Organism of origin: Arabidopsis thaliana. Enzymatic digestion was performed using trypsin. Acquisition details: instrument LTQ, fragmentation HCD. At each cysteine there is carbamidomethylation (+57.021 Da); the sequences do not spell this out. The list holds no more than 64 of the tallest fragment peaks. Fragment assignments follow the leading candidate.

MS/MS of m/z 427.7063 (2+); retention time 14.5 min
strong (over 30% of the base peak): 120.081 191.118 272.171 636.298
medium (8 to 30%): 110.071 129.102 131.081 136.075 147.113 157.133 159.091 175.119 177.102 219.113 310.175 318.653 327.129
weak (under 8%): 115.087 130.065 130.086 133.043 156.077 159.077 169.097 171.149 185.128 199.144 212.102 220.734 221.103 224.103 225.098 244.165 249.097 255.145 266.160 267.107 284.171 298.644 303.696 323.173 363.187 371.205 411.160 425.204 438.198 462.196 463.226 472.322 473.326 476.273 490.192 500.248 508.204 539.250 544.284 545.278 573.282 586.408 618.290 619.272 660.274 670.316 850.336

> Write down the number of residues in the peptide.
It has 7 residues.

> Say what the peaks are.
y1+ +K at 147.113, y2+ +Y at 310.175, y3+ +D at 425.204, y4+ +N at 539.250, y5+ +P at 636.298, y5++ at 318.653, b2+ +AF at 219.113, y1-H2O+ at 129.102, y1-NH3+ at 130.086, y5-H2O+ at 618.290, y5-NH3+ at 619.272, a2+ at 191.118, int(PN) at 212.102, int(PND) at 327.129, int(PNDY) at 490.192, F immonium at 120.081, Y immonium at 136.075

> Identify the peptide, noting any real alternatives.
{"AFPNDYK": 0.98}

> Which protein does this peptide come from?
MLP-like protein 423 (MLP423, Q93VR4), residues 34 to 40; it is shared, with other genes numbering 1.

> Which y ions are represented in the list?
y1, y2, y3, y4 and y5.